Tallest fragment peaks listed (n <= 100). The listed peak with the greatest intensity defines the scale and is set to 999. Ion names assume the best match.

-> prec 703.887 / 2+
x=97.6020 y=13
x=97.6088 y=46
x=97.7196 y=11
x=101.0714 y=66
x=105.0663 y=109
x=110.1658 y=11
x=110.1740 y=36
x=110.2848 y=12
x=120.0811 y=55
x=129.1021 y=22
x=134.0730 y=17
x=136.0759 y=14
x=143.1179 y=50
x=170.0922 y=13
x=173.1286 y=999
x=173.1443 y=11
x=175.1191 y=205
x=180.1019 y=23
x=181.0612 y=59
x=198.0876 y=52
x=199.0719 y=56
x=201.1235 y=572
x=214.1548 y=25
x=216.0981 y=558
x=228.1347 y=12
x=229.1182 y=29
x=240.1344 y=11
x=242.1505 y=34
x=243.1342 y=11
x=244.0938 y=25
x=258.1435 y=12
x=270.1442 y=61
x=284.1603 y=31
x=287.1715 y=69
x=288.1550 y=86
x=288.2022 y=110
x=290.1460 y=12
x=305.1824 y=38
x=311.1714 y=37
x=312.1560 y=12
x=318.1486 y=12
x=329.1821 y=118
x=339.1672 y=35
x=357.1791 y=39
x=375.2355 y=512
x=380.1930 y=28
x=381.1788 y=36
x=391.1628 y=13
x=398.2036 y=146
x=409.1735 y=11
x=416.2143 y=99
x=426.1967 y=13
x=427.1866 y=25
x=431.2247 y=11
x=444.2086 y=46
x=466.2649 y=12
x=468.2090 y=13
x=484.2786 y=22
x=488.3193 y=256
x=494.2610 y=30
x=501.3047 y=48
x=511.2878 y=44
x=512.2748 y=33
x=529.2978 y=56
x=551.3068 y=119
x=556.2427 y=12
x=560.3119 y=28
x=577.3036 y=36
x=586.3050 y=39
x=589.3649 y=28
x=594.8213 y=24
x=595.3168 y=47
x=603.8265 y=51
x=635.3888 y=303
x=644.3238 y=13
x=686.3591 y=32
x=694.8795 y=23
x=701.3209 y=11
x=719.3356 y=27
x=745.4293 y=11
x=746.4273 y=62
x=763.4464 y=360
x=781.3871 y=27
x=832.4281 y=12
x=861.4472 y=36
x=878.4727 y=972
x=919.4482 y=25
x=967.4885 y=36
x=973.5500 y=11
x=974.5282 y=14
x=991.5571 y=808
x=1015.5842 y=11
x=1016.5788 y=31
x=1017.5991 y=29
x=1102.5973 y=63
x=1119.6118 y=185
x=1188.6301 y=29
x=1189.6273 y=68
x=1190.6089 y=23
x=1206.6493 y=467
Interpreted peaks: 175.1191 -> y1, 288.2022 -> y2, 375.2355 -> y3, 488.3193 -> y4, 635.3888 -> y5, 763.4464 -> y6, 878.4727 -> y7, 991.5571 -> y8, 1119.6118 -> y9, 560.3119 -> y9++, 1206.6493 -> y10, 603.8265 -> y10++, 201.1235 -> b2, 288.1550 -> b3, 416.2143 -> b4, 529.2978 -> b5, 644.3238 -> b6, 919.4482 -> b8, 745.4293 -> y6-H2O, 861.4472 -> y7-NH3, 431.2247 -> y7-NH3++, 973.5500 -> y8-H2O, 974.5282 -> y8-NH3, 1102.5973 -> y9-NH3, 551.3068 -> y9-H2O++, 1188.6301 -> y10-H2O, 1189.6273 -> y10-NH3, 594.8213 -> y10-H2O++, 595.3168 -> y10-NH3++, 270.1442 -> b3-H2O, 398.2036 -> b4-H2O, 511.2878 -> b5-H2O, 512.2748 -> b5-NH3, 173.1286 -> a2, 501.3047 -> a5, 694.8795 -> parent-H2O++, 198.0876 -> internal-SQ-H2O, 214.1548 -> internal-QL-CO, 216.0981 -> internal-SQ, 229.1182 -> internal-LD, 242.1505 -> internal-QL, 244.0938 -> internal-DQ, 311.1714 -> internal-LSQ-H2O, 329.1821 -> internal-LSQ, 357.1791 -> internal-QLD, 391.1628 -> internal-DQF, 444.2086 -> internal-SQLD, 101.0714 -> imm Q, 120.0811 -> imm F
Likeliest peptide: SLSQLDQFLSLR
Probability: 0.99
Lower-ranked matches: none
Chemical formula: C62H103N17O20 | Theoretical neutral mass: 1405.7565 Da | Bonds covered: 10 of 11 | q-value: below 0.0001 | Neutral mass: 1405.759 Da | Order taken from the database: S1-L2

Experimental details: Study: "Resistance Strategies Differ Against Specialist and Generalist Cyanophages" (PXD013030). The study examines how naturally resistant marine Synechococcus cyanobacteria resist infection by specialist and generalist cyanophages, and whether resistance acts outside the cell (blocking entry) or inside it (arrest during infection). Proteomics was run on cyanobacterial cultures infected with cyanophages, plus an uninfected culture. The digesting enzyme was trypsin. Recorded with HCD fragmentation (instrument: Q Exactive).